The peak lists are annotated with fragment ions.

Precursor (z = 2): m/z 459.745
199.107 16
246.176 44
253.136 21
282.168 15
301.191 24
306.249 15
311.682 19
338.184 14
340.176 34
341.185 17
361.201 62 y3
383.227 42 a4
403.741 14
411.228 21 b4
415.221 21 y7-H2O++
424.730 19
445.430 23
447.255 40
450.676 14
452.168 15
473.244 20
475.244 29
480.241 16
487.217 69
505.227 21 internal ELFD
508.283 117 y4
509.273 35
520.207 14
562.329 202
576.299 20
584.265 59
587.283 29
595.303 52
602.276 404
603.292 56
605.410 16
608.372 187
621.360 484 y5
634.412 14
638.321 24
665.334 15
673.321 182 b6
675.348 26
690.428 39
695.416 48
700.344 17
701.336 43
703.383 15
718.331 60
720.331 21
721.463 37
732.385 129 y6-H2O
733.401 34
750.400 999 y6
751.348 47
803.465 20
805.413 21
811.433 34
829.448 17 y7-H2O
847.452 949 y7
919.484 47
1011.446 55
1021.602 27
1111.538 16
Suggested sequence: APELFDVK
ID confidence: near certain, 99%
Mods: none
Elemental formula: C43H67N9O13
Explained intensity: 58%
Bond coverage: 6 of 7
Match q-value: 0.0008
Protein: non-specific serine/threonine protein kinase (PDIGIT_LOCUS1781, A0A9W4XEC0)
Organism: Periconia digitata

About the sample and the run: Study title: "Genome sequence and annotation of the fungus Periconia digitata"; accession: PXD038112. The sample was sourced from Periconia digitata. Experimental condition: strain: Y3 (CNCM I-4278); material: mycelium. Enzyme used for proteolysis: trypsin. The peptides were measured on timsTOF Pro.